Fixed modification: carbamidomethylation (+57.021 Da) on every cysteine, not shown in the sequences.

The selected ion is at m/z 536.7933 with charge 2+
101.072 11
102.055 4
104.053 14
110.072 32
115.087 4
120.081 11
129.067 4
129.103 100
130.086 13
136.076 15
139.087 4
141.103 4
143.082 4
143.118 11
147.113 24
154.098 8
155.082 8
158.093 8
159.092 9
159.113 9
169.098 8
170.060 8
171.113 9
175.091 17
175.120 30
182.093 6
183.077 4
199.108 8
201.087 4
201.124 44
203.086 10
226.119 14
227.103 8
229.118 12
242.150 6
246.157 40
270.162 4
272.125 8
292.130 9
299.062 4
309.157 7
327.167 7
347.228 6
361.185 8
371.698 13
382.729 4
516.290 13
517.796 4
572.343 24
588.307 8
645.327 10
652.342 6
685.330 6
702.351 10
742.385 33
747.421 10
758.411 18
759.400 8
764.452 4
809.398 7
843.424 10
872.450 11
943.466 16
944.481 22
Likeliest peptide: KWGEPQTVK (firm)
Molecular formula: C49H77N13O14
Precursor error: +0.7 ppm
Share of listed intensity explained: 29%
Bond coverage: 5 of 8
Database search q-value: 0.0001
Source protein: Methylenetetrahydrofolate reductase 1 (NCU07690, Q7S830)
Position in protein: 375-383
Organism: Neurospora crassa
What each peak is:
101.072 11 Imm-Q
102.055 4 Imm-E
104.053 14 ?
110.072 32 ?
115.087 4 ?
120.081 11 ?
129.067 4 ?
129.103 100 y1-H2O
130.086 13 y1-NH3
136.076 15 ?
139.087 4 ?
141.103 4 ?
143.082 4 ?
143.118 11 ?
147.113 24 y1
154.098 8 ?
155.082 8 ?
158.093 8 ?
159.092 9 Imm-W
159.113 9 ?
169.098 8 ?
170.060 8 ?
171.113 9 ?
175.091 17 ?
175.120 30 ?
182.093 6 ?
183.077 4 ?
199.108 8 ?
201.087 4 ?
201.124 44 ?
203.086 10 ?
226.119 14 ?
227.103 8 ?
229.118 12 ?
242.150 6 ?
246.157 40 ?
270.162 4 ?
272.125 8 ?
292.130 9 ?
299.062 4 ?
309.157 7 ?
327.167 7 ?
347.228 6 y3
361.185 8 ?
371.698 13 ?
382.729 4 ?
516.290 13 ?
517.796 4 ?
572.343 24 y5
588.307 8 ?
645.327 10 ?
652.342 6 ?
685.330 6 ?
702.351 10 ?
742.385 33 ?
747.421 10 ?
758.411 18 y7
759.400 8 ?
764.452 4 ?
809.398 7 b7-H2O
843.424 10 ?
872.450 11 ?
943.466 16 ?
944.481 22 y8

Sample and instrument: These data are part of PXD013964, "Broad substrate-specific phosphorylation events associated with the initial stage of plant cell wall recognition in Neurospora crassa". Species of origin: Neurospora crassa. Recorded for this sample: strain: FGSC 2489; genotype: wild type; medium: Vogel's salts, pre-grown on 2% sucrose; treatment: cellobiose; dose: 0.5%; time: 2 minute. Protease used: trypsin. Acquisition instrument: Q Exactive.